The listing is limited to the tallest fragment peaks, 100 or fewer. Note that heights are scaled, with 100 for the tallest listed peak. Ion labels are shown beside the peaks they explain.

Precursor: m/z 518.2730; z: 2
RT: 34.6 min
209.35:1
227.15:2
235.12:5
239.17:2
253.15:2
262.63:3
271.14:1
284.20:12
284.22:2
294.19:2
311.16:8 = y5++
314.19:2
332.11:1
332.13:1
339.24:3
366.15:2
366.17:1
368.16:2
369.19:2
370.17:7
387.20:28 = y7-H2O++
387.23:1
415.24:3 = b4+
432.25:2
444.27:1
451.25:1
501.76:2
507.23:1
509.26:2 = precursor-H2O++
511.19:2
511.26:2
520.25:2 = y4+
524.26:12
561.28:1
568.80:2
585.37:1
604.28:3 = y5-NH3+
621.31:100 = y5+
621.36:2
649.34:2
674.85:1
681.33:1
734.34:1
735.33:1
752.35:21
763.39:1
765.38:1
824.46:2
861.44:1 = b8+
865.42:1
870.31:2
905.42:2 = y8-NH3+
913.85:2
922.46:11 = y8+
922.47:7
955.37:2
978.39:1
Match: LMVATPTM(ox)R (possible)

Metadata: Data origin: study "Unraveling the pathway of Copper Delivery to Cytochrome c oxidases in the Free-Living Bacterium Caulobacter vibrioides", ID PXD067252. The material is from Caulobacter vibrioides NA1000. Sample details: strain: NA1000; material: whole cells. The protease here was trypsin. Data acquired on timsTOF Pro.